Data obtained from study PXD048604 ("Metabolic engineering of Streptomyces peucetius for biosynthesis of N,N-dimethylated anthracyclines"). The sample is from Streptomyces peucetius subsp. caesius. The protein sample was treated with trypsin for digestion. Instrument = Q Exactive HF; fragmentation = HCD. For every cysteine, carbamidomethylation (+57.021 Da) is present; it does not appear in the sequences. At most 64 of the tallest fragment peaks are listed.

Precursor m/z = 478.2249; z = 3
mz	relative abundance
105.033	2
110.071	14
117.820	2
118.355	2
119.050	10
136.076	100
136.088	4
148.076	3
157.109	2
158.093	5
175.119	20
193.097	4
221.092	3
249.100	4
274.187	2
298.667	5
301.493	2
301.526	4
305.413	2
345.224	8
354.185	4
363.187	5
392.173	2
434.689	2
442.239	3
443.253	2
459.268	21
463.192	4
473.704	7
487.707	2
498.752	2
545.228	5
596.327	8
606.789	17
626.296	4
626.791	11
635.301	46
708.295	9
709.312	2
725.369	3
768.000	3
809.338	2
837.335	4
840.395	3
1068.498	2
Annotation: 110.071: Imm-H, 136.076: Imm-Y, 157.109: y1-H2O, 158.093: y1-NH3, 175.119: y1, 193.097: a2, 221.092: b2, 274.187: y2, 298.667: y5^2+, 345.224: y3, 354.185: y6-H2O^2+, 363.187: y6^2+, 442.239: y4-NH3, 459.268: y4, 487.707: b8^2+, 498.752: y8^2+, 596.327: y5, 606.789: y10^2+, 626.296: y11-H2O^2+, 626.791: y11-NH3^2+, 635.301: y11^2+, 708.295: b6, 725.369: y6, 809.338: a7, 837.335: b7, 840.395: y7
Leading candidate: YGSERDEHNAVR
Match probability: 99%
Other possibilities: none found
Modifications: none | Precursor mass error: +2.6 ppm | Intensity explained: 82% | Bonds covered: 10 of 11 | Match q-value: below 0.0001 | Protein match: Aminomethyltransferase (gcvT, A0ABY6IFS1) | Location: 33-44 | Protein's organism: Streptomyces peucetius | Precursor neutral mass: 1431.653 Da | Order not shown by the fragments: S3-E4